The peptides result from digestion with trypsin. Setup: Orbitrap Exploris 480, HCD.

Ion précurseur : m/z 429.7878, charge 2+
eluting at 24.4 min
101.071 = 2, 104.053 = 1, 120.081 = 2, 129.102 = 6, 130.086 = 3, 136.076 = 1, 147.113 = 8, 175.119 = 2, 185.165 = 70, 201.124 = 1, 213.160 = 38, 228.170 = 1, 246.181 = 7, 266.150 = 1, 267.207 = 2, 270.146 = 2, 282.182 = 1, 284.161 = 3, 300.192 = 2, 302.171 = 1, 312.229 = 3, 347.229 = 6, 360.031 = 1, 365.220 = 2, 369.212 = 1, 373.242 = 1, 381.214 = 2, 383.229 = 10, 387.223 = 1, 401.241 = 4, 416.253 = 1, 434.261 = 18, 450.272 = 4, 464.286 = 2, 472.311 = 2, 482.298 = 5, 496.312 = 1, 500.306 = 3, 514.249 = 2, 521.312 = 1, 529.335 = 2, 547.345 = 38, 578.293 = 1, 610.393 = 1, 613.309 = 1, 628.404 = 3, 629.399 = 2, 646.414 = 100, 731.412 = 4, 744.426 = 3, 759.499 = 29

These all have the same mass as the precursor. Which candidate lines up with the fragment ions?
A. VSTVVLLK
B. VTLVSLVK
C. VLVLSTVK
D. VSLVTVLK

Option C, VLVLSTVK. The b and y ion matches total 3 for A, 5 for B, 9 for C and 4 for D.

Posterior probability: 99%
Explained peaks: y6 = 646.41 | a2 = 185.17 | y5 = 547.35 | b2 = 213.16 | y7 = 759.50 | y4 = 434.26 | y1 = 147.11 | y2 = 246.18 | y1-H2O = 129.10 | y3 = 347.23 | internal VLST = 401.24 | b3 = 312.23 | internal LST-H2O = 284.16 | y6-H2O = 628.40 | y1-NH3 = 130.09 | internal VLS = 300.19 | y5-H2O = 529.34 | internal LS = 201.12 | internal LST = 302.17 | y2-H2O = 228.17 | y4-H2O = 416.25 | internal VLS-H2O = 282.18